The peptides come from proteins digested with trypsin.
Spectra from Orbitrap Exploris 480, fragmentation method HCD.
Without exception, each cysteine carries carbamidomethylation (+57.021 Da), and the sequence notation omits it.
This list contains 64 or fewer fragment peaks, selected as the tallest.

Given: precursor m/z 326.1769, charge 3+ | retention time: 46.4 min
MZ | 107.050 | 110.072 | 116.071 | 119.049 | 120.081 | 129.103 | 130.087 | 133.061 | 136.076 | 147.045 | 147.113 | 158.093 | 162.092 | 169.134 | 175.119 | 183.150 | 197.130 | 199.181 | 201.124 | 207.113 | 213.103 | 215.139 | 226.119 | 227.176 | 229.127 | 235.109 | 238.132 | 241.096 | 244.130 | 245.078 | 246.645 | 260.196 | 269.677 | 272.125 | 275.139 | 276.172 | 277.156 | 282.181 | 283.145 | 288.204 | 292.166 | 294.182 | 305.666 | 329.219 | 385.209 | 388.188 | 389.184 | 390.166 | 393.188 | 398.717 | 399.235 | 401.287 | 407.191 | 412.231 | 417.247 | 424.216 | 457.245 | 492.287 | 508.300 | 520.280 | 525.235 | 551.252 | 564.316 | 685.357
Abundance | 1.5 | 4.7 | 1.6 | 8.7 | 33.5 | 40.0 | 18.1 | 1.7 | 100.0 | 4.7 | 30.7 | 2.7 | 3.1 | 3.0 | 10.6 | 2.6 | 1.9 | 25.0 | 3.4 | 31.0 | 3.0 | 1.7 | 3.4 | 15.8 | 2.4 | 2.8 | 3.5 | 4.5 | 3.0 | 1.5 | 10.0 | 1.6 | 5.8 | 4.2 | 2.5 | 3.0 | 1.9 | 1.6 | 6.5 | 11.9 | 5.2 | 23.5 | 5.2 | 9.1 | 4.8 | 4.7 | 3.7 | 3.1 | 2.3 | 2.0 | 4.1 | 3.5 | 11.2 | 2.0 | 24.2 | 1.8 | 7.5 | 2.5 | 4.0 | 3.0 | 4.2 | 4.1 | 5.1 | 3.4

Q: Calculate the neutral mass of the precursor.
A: The neutral mass is 975.509 Da, from (m/z − 1.00728) × 3.

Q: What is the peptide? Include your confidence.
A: YKDIYFK
Estimated confidence: 99%

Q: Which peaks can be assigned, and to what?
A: 147.113 = y(1) +K, 294.182 = y(2) +F, 457.245 = y(3) +Y, 229.127 = y(3)^2+, 685.357 = y(5) +DI, 292.166 = b(2) +YK, 407.191 = b(3) +D, 520.280 = b(4) +I, 129.103 = y(1)-18, 130.087 = y(1)-17, 276.172 = y(2)-18, 277.156 = y(2)-17, 398.717 = y(6)-17^2+, 275.139 = b(2)-17, 389.184 = b(3)-18, 390.166 = b(3)-17, 492.287 = a(4), 244.130 = KD internal, 120.081 = immonium F, 136.076 = immonium Y

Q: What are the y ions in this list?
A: y1, y2, y3 and y5.